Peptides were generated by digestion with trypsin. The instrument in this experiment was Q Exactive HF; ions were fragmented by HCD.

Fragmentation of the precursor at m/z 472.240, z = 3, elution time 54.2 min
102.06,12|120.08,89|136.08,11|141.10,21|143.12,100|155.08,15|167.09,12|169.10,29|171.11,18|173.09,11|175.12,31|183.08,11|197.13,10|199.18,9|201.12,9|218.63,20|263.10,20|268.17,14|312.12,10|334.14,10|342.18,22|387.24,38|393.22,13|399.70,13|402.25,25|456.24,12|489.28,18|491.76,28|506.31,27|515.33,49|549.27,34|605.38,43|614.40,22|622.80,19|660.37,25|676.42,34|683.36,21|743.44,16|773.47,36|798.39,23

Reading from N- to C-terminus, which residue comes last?
Arginine (R).

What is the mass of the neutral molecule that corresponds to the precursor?
1413.698 Da, where the mass equals 3 times (m/z − 1.00728).

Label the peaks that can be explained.
a2	143.12
immonium F	120.08
y9^2+	549.27
y1	175.12
y8^2+	491.76
y6	798.39
y5^2+	342.18
y5	683.36
int FD	263.10
y10^2+	622.80
b2	171.11
y4	489.28
y6^2+	399.70
y7^2+	456.24
int FDA	334.14

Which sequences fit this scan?
1) GLFDALDH[Carbamidomethyl]QSVR [probable, 90%]

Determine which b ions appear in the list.
b2.

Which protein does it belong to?
Cytochrome c1, heme protein, mitochondrial (Cyt-c1, Q9VRL0), residues 81 to 92.

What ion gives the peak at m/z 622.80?
The ion at m/z 622.80 is y10^2+, corresponding to the last 10 residues (FDALDHQSVR), charge 2+.

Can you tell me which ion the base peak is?
The annotation at m/z 143.12 is a2, which stands for the first 2 residues (GL), charge 1+, minus CO.